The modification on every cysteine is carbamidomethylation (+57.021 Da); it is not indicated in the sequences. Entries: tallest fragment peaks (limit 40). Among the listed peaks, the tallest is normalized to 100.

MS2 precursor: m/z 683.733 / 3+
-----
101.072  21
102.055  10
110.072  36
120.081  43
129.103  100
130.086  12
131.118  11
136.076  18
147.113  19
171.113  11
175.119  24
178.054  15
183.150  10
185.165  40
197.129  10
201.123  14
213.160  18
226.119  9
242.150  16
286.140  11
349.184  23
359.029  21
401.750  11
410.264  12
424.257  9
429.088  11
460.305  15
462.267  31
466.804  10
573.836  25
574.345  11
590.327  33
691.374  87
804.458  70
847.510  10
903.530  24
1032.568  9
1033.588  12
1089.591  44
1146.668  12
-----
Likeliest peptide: VLKHQQLLGEVLTQLSSR
Est. probability: 0.99
Other contenders: -
Modified residues: none; Chemical formula: C90H157N27O27; Theoretical neutral mass: 2048.1742 Da; Explained intensity: 64%; Source protein: Cullin-1 (CUL1, Q13616); Protein positions: 724-741; Precursor neutral mass: 2048.177 Da; Order taken from the database: V1-L2, K3-L7
Peaks accounted for:
-----
101.072  21 imm Q
102.055  10 imm E
110.072  36 imm H
120.081  43 none
129.103  100 none
130.086  12 none
131.118  11 none
136.076  18 none
147.113  19 none
171.113  11 int. LG
175.119  24 y1
178.054  15 none
183.150  10 none
185.165  40 a2
197.129  10 none
201.123  14 int. LS
213.160  18 b2
226.119  9 none
242.150  16 int. QL
286.140  11 int. GEV
349.184  23 y3
359.029  21 none
401.750  11 none
410.264  12 none
424.257  9 b7++
429.088  11 none
460.305  15 b4-H2O
462.267  31 y4
466.804  10 none
573.836  25 b10++
574.345  11 none
590.327  33 y5
691.374  87 y6
804.458  70 y7
847.510  10 b7
903.530  24 y8
1032.568  9 y9
1033.588  12 none
1089.591  44 y10
1146.668  12 b10
-----

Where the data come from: The sample material stems from Homo sapiens. Recorded for this sample: material: colon tissue; method: LC-MS/MS, Q Exactive HF. The protease here was trypsin. Fragmentation technique: HCD.